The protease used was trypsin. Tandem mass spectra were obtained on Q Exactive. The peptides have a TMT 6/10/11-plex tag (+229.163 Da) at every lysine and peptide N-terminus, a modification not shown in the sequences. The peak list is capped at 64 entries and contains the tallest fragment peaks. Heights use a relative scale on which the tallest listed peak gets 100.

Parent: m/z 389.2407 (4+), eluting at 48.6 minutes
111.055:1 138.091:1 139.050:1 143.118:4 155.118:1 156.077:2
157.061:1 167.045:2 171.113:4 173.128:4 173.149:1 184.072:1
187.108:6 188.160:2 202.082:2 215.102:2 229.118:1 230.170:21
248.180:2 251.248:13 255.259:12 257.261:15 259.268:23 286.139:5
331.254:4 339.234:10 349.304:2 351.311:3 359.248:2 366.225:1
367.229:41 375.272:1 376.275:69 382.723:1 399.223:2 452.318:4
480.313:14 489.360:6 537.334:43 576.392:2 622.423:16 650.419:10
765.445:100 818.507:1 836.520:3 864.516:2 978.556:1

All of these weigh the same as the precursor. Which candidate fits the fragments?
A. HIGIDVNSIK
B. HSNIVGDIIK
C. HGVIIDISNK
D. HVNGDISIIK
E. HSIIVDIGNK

It's A: HIGIDVNSIK. The counts of b and y ions that match are 10 for A, 3 for B, 3 for C, 3 for D and 2 for E.

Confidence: 99%
Interpreted peaks:
376.275	y1
489.360	y2
576.392	y3
367.229	b1
480.313	b2
537.334	b3
650.419	b4
765.445	b5
864.516	b6
978.556	b7
359.248	y1-NH3
339.234	a1
452.318	a2
622.423	a4
836.520	a6
143.118	int. IG-CO
171.113	int. IG
184.072	int. NS-H2O
187.108	int. DV-CO
202.082	int. NS
215.102	int. DV
229.118	int. ID
286.139	int. GID
399.223	int. IGID
230.170	cleaved tag